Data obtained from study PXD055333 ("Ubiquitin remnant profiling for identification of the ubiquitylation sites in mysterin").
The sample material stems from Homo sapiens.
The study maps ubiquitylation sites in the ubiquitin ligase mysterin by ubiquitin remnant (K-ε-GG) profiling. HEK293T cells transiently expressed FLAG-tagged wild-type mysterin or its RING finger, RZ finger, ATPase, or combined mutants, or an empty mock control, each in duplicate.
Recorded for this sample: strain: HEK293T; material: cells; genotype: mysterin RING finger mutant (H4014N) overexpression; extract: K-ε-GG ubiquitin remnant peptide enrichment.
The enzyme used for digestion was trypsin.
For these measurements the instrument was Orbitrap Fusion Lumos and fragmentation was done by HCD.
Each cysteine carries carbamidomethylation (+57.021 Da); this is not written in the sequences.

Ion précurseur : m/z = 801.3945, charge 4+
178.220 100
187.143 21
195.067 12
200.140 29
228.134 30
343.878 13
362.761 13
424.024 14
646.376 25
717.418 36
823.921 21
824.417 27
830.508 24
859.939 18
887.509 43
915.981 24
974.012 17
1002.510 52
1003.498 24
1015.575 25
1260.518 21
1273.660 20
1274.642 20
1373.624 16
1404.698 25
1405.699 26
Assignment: NLTEDNSQNQDLIAK(+114.04)MEEQGLADASLLK
P(correct): 90%
Alternative assignments: none close
PTMs: a diglycine remnant of ubiquitin on K15 | Formula: C132H220N38O52S | Matched intensity: 51% | Cleavages seen: 10 of 27 | From protein: Ataxin-10 (ATXN10, Q9UBB4) | Location: 424-451 | Organism: Homo sapiens
Fragment matches: 887.509 = y9; 717.418 = y7; 228.134 = b2; 200.140 = a2; 824.417 = y14++ M+1; 1405.699 = y13 M+1; 646.376 = y6; 1404.698 = y13; 1015.575 = y10; 915.981 = y16++; 187.143 = y3++; 823.921 = y14++; 1273.660 = y12